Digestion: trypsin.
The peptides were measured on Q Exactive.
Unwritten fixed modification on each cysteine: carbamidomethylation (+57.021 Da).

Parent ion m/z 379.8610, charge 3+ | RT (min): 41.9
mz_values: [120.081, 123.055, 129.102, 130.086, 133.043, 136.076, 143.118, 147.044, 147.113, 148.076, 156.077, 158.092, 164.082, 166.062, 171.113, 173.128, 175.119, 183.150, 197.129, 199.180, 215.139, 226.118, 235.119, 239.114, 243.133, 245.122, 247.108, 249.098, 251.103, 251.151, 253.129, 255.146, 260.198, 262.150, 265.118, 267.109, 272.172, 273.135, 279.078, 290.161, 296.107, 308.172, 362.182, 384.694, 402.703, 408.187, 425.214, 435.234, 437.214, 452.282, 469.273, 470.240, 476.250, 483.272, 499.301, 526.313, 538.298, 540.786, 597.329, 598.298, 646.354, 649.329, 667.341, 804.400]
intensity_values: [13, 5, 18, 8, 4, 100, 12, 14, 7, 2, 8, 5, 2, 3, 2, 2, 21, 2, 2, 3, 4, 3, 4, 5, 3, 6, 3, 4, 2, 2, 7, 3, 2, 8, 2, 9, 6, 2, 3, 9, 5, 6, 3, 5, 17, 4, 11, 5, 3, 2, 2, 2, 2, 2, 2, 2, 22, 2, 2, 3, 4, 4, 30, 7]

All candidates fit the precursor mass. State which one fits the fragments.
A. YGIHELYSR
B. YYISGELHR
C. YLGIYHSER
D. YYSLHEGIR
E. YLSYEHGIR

Option A, YGIHELYSR.

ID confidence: 99%
What each peak is: 136.076 (Y immonium); 143.118 (int. GI-CO); 158.092 (y1-NH3); 171.113 (int. GI); 175.119 (y1); 215.139 (int. EL-CO); 239.114 (int. HE-CO); 243.133 (int. EL); 245.122 (y2-NH3); 249.098 (int. HE-H2O); 251.103 (int. YS); 251.151 (int. IH); 262.150 (y2); 267.109 (int. HE); 308.172 (int. GIH); 402.703 (y6++); 408.187 (y3-NH3); 425.214 (y3); 437.214 (int. GIHE); 538.298 (y4); 649.329 (y5-H2O); 667.341 (y5); 804.400 (y6)